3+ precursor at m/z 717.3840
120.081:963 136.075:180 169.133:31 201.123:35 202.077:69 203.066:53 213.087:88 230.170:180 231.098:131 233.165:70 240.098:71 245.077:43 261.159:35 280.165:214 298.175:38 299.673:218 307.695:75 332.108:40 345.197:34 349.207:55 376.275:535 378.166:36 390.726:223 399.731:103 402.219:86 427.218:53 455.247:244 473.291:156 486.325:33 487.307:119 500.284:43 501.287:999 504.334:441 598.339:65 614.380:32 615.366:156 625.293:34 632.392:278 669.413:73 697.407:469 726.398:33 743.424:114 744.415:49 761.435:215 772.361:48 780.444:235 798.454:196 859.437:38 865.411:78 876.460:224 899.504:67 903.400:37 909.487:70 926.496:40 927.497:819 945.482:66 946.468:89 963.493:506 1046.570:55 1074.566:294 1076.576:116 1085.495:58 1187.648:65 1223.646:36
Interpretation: [+229.1629]-N[+0.9840]GVPVTEFLSDEQQK[+229.1629]
Confidence in the match: secure, 99%
Alternatives: n/a
Calculated mass: 2149.1309 Da
Bond coverage: 14 of 14
Protein match: Malate dehydrogenase (EU348_04575, A0A411DJG6)
Fragment assignments: Imm-F = 120.081 | internal VT = 201.123 | internal SD = 203.066 | internal TE-H2O = 213.087 | whole tag = 230.170 | internal TE = 231.098 | internal FL-CO = 233.165 | internal DE = 245.077 | internal FL = 261.159 | internal PVT-H2O = 280.165 | internal PVT = 298.175 | internal SDE = 332.108 | b1 = 345.197 | y1 = 376.275 | internal TEF = 378.166 | b2 = 402.219 | internal PVTE = 427.218 | a3 = 473.291 | y2-H2O = 486.325 | y2-NH3 = 487.307 | b3 = 501.287 | y2 = 504.334 | b4 = 598.339 | y3-H2O = 614.380 | y3-NH3 = 615.366 | y3 = 632.392 | a5 = 669.413 | b5 = 697.407 | y4-H2O = 743.424 | y4-NH3 = 744.415 | y4 = 761.435 | b6-H2O = 780.444 | b6 = 798.454 | y5-NH3 = 859.437 | y5 = 876.460 | a7 = 899.504 | b7-H2O = 909.487 | b7 = 927.497 | y6-H2O = 945.482 | y6-NH3 = 946.468 | y6 = 963.493 | a8 = 1046.570 | b8 = 1074.566 | y7 = 1076.576 | b9 = 1187.648 | y8 = 1223.646

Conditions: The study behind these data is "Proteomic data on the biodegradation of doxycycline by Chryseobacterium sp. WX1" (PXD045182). The sample is from Chryseobacterium sp. P567. Conditions of this sample: strain: WX1; material: cells; time: 24 h; medium: doxycycline degradation medium. The digest was prepared with trypsin. Setup: Orbitrap Exploris 480, HCD.